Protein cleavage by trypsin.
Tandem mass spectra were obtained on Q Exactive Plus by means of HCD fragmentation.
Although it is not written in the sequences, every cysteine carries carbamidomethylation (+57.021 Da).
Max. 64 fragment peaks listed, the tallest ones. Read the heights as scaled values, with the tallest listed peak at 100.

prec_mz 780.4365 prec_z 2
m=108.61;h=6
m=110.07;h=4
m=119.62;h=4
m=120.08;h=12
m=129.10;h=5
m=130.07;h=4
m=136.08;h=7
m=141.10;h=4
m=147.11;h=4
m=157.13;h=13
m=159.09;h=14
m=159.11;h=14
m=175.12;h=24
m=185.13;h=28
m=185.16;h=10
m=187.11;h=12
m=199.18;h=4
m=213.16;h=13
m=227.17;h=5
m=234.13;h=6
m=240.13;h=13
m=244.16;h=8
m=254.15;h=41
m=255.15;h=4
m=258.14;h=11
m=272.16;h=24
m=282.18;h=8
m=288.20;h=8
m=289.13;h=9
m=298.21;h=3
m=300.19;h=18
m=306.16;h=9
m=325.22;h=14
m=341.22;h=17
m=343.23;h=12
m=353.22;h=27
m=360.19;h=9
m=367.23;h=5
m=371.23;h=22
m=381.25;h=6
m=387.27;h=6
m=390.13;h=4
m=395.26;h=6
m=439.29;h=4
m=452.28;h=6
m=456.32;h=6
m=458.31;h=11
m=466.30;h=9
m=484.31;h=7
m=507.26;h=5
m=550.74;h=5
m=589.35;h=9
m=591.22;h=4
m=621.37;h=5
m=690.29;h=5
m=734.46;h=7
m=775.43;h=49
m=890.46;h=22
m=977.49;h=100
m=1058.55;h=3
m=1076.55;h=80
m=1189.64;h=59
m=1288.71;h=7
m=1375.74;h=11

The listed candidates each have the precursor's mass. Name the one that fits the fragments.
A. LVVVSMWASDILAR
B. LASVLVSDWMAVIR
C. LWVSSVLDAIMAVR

Best fit: B

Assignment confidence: firm, 99%
Assigned peaks: a2 (157.13), immonium W (159.09), internal SV-CO (159.11), y1 (175.12), b2 (185.13), internal VL-CO (185.16), internal SV (187.11), internal VL (213.16), internal ASV-H2O (240.13), a3 (244.16), b3-H2O (254.15), internal ASV (258.14), b3 (272.16), internal SVL-H2O (282.18), y2 (288.20), internal SVL (300.19), a4 (343.23), b4-H2O (353.22), b4 (371.23), y3 (387.27), a5 (456.32), y4 (458.31), b5-H2O (466.30), b5 (484.31), y5 (589.35), y6 (775.43), y7 (890.46), y8 (977.49), y9-H2O (1058.55), y9 (1076.55), y10 (1189.64), y11 (1288.71), y12 (1375.74)